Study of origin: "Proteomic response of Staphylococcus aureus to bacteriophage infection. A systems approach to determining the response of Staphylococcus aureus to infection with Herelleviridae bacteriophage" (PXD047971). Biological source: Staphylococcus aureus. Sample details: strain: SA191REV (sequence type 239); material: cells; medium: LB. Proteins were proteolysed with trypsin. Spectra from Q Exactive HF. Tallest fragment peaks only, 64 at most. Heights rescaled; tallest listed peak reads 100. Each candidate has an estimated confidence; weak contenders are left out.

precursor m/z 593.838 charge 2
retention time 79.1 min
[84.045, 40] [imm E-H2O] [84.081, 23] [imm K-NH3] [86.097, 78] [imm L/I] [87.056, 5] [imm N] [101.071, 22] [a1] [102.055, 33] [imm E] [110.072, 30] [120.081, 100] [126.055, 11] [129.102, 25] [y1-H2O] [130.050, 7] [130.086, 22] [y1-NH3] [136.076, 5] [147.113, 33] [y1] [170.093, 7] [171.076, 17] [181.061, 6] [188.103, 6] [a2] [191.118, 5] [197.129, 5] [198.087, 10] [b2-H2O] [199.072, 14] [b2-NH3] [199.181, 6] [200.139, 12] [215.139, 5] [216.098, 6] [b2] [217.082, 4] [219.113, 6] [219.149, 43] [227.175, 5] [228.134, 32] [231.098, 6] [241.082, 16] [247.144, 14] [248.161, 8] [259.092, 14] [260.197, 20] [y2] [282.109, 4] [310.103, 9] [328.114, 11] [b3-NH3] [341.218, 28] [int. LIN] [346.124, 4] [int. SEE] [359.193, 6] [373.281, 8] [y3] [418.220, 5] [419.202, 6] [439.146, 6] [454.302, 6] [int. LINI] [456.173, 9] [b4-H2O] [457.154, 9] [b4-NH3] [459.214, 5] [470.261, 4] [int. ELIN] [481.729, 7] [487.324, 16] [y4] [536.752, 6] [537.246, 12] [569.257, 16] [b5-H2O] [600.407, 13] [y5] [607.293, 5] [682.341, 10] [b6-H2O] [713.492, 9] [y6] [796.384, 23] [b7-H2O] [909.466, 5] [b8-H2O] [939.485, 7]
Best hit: QSEELINIIK
Match confidence: secure
PTMs: none
Share of listed intensity explained: 54%
Cleavages seen: 7 of 9
Observed mass: 1185.661 Da
Residues the ladder does not order: Q1-S2